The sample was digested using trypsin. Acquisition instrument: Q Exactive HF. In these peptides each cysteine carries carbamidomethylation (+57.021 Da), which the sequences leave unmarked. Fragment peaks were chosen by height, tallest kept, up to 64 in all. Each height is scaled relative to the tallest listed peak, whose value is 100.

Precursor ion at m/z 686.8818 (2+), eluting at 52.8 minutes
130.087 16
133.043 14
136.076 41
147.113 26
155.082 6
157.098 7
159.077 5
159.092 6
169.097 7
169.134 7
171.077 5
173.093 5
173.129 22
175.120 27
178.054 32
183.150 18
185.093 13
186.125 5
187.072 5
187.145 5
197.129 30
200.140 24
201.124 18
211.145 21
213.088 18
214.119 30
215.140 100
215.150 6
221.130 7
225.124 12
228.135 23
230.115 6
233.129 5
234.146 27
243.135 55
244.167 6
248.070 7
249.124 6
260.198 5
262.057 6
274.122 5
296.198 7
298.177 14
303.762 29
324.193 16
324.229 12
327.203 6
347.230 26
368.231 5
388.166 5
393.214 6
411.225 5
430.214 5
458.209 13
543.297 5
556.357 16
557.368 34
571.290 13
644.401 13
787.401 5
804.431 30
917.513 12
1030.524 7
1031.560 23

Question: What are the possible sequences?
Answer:
1) ELVNICSPIISK (99%)

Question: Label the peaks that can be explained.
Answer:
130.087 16 y_1-17
133.043 14 immonium C(cam)
136.076 41 unknown
147.113 26 y_1
155.082 6 unknown
157.098 7 unknown
159.077 5 unknown
159.092 6 unknown
169.097 7 unknown
169.134 7 unknown
171.077 5 unknown
173.093 5 unknown
173.129 22 unknown
175.120 27 unknown
178.054 32 unknown
183.150 18 unknown
185.093 13 unknown
186.125 5 unknown
187.072 5 unknown
187.145 5 unknown
197.129 30 unknown
200.140 24 unknown
201.124 18 unknown
211.145 21 unknown
213.088 18 unknown
214.119 30 unknown
215.140 100 a_2
215.150 6 unknown
221.130 7 unknown
225.124 12 b_2-18
228.135 23 unknown
230.115 6 unknown
233.129 5 unknown
234.146 27 y_2
243.135 55 b_2
244.167 6 unknown
248.070 7 unknown
249.124 6 unknown
260.198 5 unknown
262.057 6 unknown
274.122 5 unknown
296.198 7 unknown
298.177 14 internal-SPI
303.762 29 unknown
324.193 16 b_3-18
324.229 12 internal-PII
327.203 6 internal-LVN
347.230 26 y_3
368.231 5 unknown
388.166 5 internal-NIC
393.214 6 unknown
411.225 5 unknown
430.214 5 unknown
458.209 13 internal-ICSP
543.297 5 unknown
556.357 16 unknown
557.368 34 y_5
571.290 13 unknown
644.401 13 y_6
787.401 5 y_7-17
804.431 30 y_7
917.513 12 y_8
1030.524 7 unknown
1031.560 23 y_9

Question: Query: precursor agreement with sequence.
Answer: Compared with the calculated m/z (686.8789), the error amounts to +4.3 ppm.